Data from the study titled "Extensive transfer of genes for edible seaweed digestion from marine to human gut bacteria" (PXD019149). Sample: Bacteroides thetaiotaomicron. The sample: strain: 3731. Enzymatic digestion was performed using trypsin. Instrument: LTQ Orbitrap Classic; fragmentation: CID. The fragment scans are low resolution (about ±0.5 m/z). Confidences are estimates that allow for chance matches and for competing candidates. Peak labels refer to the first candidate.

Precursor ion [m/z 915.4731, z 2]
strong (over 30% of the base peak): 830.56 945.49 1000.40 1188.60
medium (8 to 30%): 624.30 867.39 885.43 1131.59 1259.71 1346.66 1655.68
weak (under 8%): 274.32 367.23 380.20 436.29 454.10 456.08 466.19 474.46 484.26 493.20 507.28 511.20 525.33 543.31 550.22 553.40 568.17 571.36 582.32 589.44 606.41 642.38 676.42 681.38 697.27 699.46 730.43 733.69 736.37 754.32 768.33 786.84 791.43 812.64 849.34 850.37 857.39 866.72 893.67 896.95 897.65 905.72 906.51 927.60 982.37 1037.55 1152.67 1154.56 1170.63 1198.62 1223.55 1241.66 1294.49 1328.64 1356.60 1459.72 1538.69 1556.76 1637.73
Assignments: y4 at 474.46, b5 at 484.26, y5 at 589.44, b7-H2O at 624.30, b7 at 642.38, y6 at 676.42, b8-H2O at 681.38, b8 at 699.46, y15^2 at 786.84, y8 or y16^2 at 830.56, b9-H2O at 867.39, b9 at 885.43, prec-H2O^2 at 906.51, y9 at 945.49, b10 at 1000.40, y10 at 1131.59, b12 at 1154.56, y11 at 1188.60, y12 at 1259.71, y13 at 1346.66, b14 at 1356.60, y14 at 1459.72, b16 at 1556.76, b17-H2O at 1637.73, b17 at 1655.68
Proposed peptides: {"AVSIISAGWDPGSDSIVR": 0.99}
Modified residues: none | Calculated monoisotopic mass: 1828.9319 Da | Mass error: -0.2 ppm | Intensity explained: 83% | Bond coverage: 13 of 17 | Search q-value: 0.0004 | Measured neutral mass: 1828.932 Da | Residues whose order the peaks leave open: A1-S3, P11-G12, S15-I16